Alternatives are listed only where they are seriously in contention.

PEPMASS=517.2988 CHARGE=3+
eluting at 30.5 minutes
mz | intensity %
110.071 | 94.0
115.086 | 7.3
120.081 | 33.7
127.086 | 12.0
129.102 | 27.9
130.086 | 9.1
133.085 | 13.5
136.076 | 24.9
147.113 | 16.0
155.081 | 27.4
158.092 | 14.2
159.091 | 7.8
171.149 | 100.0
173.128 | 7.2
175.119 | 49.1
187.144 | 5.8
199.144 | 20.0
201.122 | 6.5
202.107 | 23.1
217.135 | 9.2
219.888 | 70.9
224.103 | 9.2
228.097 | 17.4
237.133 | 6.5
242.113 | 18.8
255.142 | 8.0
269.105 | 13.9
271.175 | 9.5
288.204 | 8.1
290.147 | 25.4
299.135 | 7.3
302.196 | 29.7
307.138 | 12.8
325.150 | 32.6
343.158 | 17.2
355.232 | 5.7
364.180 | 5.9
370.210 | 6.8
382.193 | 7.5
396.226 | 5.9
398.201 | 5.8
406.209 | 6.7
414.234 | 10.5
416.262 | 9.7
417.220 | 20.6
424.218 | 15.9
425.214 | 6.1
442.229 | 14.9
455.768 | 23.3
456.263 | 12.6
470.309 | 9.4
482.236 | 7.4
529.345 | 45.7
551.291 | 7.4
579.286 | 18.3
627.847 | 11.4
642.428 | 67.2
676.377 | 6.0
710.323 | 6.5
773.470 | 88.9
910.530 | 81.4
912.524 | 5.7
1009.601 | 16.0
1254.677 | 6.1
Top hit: VVPGSTVHMILQLR
Estimated confidence: 99%
Mods: none; Formula: C69H120N20O18S; Precursor mass error: -4.2 ppm; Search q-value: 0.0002; Measured neutral mass: 1548.875 Da; Order not fixed by the main ion series: G4-T6
Peak labels:
imm(H): 110.07
PG-CO internal: 127.09
PG internal: 155.08
y1-NH3: 158.09
a2: 171.15
TV-CO internal: 173.13
y1: 175.12
b2: 199.14
TV internal: 201.12
PGS-H2O internal: 224.10
VH internal: 237.13
PGS internal: 242.11
HM internal: 269.11
y2-NH3: 271.18
y2: 288.20
PGST internal: 343.16
ILQ internal: 355.23
HMI internal: 382.19
y3: 416.26
STVH internal: 425.21
PGSTV internal: 442.23
y7 2+: 455.77
y4: 529.35
PGSTVH internal: 579.29
y11 2+: 627.85
y5: 642.43
y12 2+: 676.38
y6: 773.47
y7: 910.53
y8: 1009.60

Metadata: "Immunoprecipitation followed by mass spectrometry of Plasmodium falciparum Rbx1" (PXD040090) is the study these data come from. Organism of origin: Plasmodium falciparum 3D7. Experimental condition: genotype: episomal PfRbx1-myc expression; treatment: Myc-Trap immunoprecipitation; extract: anti-Myc immunoprecipitate eluate. Protease for the digest: trypsin. Mass spectrometer Q Exactive HF, fragmentation HCD.